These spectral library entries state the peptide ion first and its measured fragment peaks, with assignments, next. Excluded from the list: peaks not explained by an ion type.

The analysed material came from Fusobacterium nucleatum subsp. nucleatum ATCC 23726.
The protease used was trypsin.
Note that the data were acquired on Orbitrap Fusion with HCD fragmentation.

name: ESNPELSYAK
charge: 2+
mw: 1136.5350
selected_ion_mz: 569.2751
mass_to_charge: [129.102, 130.086, 136.076, 147.113, 184.072, 189.087, 199.072, 199.108, 200.140, 201.124, 202.082, 217.082, 218.150, 227.103, 251.103, 313.115, 340.187, 381.214, 395.212, 404.217, 410.168, 427.220, 468.246, 581.330, 661.318, 692.363, 710.373, 807.426, 921.469]
i: [694, 274, 195, 487, 72, 183, 217, 188, 76, 97, 74, 114, 312, 553, 68, 195, 215, 286, 121, 595, 60, 129, 553, 570, 69, 183, 368, 1000, 81]
assignment: ["y1-H2O", "y1-NH3", "imm Y", "y1", "int. SN-H2O", "a2", "b2-H2O", "int. PE-CO", "y2-H2O", "y2-NH3", "int. SN", "b2", "y2", "int. PE", "int. SY", "b3-H2O", "int. PEL", "y3", "y7-H2O²⁺", "y7²⁺", "b4-H2O", "int. PELS", "y4", "y5", "int. PELSYA", "y6-H2O", "y6", "y7", "y8"]
Match probability: 0.99